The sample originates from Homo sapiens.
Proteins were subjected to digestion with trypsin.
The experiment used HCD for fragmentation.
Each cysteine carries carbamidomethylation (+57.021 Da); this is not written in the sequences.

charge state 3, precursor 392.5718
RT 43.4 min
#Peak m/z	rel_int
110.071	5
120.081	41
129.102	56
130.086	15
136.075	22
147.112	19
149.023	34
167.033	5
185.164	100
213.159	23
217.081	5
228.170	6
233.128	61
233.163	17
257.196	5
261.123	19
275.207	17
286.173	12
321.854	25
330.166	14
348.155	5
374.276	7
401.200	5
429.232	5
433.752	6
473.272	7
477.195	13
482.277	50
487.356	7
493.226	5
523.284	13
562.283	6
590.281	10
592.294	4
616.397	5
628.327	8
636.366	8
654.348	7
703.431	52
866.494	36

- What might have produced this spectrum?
  1. IVPYSELVKK [0.99]

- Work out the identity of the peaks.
  147.112 (y(1)+), 275.207 (y(2)+), 374.276 (y(3)+), 487.356 (y(4)+), 616.397 (y(5)+), 703.431 (y(6)+), 866.494 (y(7)+), 433.752 (y(7)++), 482.277 (y(8)++), 321.854 (y(8)+++), 213.159 (b(2)+), 473.272 (b(4)+), 129.102 (y(1)-H2O+), 130.086 (y(1)-NH3+), 257.196 (y(2)-H2O+), 185.164 (a(2)+), 217.081 (SE internal), 228.170 (VK internal), 233.128 (PY-CO internal), 261.123 (PY internal), 330.166 (SEL internal), 348.155 (PYS internal), 429.232 (SELV internal), 477.195 (PYSE internal), 493.226 (YSEL internal), 590.281 (PYSEL internal), 136.075 (imm(Y))